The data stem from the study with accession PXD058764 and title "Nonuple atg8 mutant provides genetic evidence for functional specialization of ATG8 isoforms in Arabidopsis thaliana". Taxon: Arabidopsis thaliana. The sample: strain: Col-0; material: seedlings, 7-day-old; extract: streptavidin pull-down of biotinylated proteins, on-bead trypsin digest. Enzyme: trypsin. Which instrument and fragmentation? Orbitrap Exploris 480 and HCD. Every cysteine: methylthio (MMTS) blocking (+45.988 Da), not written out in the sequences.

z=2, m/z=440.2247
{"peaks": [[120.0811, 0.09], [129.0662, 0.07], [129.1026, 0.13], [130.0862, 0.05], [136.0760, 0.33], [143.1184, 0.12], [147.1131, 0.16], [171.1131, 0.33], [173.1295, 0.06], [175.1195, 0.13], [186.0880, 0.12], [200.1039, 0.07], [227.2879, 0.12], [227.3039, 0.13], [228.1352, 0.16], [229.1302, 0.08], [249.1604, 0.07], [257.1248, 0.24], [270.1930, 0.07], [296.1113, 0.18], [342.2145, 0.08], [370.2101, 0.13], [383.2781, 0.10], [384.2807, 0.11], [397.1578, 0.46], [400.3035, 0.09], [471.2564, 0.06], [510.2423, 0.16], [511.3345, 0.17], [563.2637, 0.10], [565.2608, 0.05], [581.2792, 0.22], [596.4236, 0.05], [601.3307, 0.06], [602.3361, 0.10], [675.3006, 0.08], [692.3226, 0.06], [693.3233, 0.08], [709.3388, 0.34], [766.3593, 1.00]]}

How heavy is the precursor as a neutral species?
Using (m/z − 1.00728) × 2, the mass is 878.435 Da.

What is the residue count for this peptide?
9 residues.

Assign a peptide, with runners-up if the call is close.
LGGAAITCK - 99%

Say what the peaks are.
147.1131  y1+
296.1113  y2+
397.1578  y3+
510.2423  y4+
581.2792  y5+
709.3388  y7+
766.3593  y8+
171.1131  b2+
228.1352  b3+
370.2101  b5+
129.1026  y1-H2O+
130.0862  y1-NH3+
563.2637  y5-H2O+
143.1184  a2+
342.2145  a5+
129.0662  GA internal
186.0880  GGA internal
200.1039  GAA internal
257.1248  GGAA internal